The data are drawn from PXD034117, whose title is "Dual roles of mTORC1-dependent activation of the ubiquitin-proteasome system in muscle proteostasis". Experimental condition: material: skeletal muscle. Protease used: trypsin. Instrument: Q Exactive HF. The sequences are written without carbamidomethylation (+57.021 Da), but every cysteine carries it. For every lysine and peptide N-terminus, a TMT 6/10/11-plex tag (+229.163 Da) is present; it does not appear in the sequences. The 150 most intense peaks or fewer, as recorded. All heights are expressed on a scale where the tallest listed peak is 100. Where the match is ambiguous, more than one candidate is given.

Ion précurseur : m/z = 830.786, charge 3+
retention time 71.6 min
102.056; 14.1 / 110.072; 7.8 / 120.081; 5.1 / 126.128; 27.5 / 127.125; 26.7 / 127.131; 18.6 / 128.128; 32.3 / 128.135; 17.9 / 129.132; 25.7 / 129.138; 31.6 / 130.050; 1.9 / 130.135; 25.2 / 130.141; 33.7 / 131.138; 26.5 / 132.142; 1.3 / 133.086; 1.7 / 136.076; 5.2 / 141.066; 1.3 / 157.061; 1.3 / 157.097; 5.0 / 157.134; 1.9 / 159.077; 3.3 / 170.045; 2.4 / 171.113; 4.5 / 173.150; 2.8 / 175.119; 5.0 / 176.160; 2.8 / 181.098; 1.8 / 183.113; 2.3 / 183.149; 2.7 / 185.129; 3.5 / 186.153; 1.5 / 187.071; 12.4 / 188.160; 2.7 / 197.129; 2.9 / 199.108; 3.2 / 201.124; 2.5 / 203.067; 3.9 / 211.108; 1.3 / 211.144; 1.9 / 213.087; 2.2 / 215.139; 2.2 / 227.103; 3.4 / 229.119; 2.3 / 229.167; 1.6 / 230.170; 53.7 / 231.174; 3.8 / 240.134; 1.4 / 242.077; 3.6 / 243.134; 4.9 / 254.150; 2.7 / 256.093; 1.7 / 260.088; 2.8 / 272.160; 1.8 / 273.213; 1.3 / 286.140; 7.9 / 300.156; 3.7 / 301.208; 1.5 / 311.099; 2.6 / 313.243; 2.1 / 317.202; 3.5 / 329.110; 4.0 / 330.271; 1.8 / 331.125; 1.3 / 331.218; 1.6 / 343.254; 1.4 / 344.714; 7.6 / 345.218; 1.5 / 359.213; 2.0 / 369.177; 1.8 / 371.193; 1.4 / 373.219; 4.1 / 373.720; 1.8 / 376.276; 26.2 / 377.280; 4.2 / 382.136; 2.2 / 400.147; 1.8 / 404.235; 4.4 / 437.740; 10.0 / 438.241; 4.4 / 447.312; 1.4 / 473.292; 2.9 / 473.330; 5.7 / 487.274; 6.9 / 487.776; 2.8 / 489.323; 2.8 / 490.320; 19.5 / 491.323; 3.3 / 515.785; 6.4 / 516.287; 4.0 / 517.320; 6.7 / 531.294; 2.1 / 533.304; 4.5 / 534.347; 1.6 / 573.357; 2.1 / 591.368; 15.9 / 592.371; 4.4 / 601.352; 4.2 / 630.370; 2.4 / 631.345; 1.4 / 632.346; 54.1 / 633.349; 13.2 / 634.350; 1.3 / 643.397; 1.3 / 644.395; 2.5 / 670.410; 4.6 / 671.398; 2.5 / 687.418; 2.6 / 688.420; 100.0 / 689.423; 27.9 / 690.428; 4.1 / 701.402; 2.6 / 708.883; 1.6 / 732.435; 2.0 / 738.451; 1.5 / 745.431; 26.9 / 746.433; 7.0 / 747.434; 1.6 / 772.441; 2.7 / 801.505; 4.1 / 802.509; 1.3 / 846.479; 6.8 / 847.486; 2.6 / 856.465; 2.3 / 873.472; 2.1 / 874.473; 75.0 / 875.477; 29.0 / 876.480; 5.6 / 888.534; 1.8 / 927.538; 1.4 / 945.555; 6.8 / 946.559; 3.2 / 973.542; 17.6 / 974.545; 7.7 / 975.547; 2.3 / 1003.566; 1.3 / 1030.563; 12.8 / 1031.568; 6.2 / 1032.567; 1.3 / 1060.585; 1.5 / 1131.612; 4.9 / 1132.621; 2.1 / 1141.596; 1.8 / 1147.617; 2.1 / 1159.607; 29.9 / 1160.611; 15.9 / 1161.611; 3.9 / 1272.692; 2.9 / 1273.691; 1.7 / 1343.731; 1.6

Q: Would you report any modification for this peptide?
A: No, nothing to report.

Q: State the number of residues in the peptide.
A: 20 residues.

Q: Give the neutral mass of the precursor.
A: M = (m/z − 1.00728) × 3 = 2489.336 Da.

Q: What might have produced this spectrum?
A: SSLDLEVGEIASDGSIPTNK (99%)

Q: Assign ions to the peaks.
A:
- 102.056: imm. E
- 126.128: reporter
- 127.125: reporter
- 127.131: reporter
- 128.128: reporter
- 128.135: reporter
- 129.132: reporter
- 129.138: reporter
- 130.135: reporter
- 130.141: reporter
- 131.138: reporter
- 132.142: reporter iso1
- 141.066: internal AS-H2O
- 157.097: internal VG
- 157.134: internal IA-CO
- 159.077: internal AS
- 171.113: internal PT-CO
- 181.098: internal PT-H2O
- 183.113: internal SL-H2O
- 183.149: internal IP-CO
- 185.129: internal IA
- 187.071: internal GE
- 199.108: internal PT
- 201.124: internal SL
- 203.067: internal SD
- 211.144: internal IP
- 215.139: internal LE-CO
- 229.119: internal LD
- 230.170: tag ion
- 231.174: tag ion iso1
- 242.077: internal SDG-H2O
- 243.134: internal LE
- 254.150: internal IAS-H2O
- 260.088: internal SDG
- 272.160: internal IAS
- 286.140: internal EVG
- 300.156: internal GEI
- 317.202: b1
- 331.125: internal ASDG
- 344.714: y4 2+
- 345.218: y4 2+ iso1
- 371.193: internal GEIA
- 376.276: y1
- 377.280: y1 iso1
- 404.235: b2
- 473.292: y2-NH3
- 489.323: a3
- 490.320: y2
- 491.323: y2 iso1
- 517.320: b3
- 573.357: y3-H2O
- 591.368: y3
- 592.371: y3 iso1
- 632.346: b4
- 633.349: b4 iso1
- 634.350: b4 iso2
- 670.410: y4-H2O
- 671.398: y4-NH3
- 688.420: y4
- 689.423: y4 iso1
- 690.428: y4 iso2
- 745.431: b5
- 746.433: b5 iso1
- 747.434: b5 iso2
- 801.505: y5
- 802.509: y5 iso1
- 846.479: a6
- 847.486: a6 iso1
- 856.465: b6-H2O
- 874.473: b6
- 875.477: b6 iso1
- 876.480: b6 iso2
- 888.534: y6
- 945.555: y7
- 946.559: y7 iso1
- 973.542: b7
- 974.545: b7 iso1
- 975.547: b7 iso2
- 1030.563: b8
- 1031.568: b8 iso1
- 1032.567: b8 iso2
- 1060.585: y8
- 1131.612: a9
- 1132.621: a9 iso1
- 1141.596: b9-H2O
- 1147.617: y9
- 1159.607: b9
- 1160.611: b9 iso1
- 1161.611: b9 iso2
- 1272.692: b10
- 1273.691: b10 iso1
- 1343.731: b11